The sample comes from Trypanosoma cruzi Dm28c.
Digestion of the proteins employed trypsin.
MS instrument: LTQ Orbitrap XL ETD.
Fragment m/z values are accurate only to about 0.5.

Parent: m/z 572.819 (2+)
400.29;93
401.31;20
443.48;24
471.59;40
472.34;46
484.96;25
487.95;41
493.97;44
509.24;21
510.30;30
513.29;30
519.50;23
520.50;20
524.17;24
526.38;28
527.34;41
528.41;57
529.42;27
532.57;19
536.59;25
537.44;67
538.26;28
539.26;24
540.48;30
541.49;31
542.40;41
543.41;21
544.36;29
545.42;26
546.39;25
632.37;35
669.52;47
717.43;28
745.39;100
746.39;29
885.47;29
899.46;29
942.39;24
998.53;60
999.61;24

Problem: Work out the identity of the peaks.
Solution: 400.29 = y4, 513.29 = y5, 669.52 = y6, 885.47 = y8, 443.48 = y8++, 493.97 = y9++, 537.44 = y10++, 632.37 = b6, 745.39 = b7, 899.46 = b9, 998.53 = b10, 717.43 = a7, 401.31 = y4 iso1, 746.39 = b7 iso1, 999.61 = b10 iso1

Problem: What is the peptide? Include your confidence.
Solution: ASTTDRIPGVK (prob. 99%)